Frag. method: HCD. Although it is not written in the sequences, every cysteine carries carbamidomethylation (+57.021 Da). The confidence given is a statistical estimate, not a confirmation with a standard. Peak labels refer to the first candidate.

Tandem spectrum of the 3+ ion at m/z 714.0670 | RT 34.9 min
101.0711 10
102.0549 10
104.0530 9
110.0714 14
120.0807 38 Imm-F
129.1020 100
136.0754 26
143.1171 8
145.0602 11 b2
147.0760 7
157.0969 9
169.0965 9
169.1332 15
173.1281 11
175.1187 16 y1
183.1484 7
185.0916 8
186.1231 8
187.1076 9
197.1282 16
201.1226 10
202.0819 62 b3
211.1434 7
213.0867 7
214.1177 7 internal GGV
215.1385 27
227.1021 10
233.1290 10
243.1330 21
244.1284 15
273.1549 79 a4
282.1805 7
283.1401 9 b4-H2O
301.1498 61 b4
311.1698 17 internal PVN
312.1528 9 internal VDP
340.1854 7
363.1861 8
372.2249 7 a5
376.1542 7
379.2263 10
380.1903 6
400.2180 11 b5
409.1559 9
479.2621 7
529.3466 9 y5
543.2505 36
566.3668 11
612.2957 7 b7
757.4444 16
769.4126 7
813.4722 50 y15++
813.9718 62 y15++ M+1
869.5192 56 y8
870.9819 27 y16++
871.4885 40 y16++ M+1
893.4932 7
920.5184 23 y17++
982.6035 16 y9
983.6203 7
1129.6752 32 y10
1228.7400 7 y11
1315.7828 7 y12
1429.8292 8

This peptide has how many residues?
21 residues long.

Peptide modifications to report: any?
No.

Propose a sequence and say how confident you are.
SGGVVDPVNSVFLPKDVALAR 99%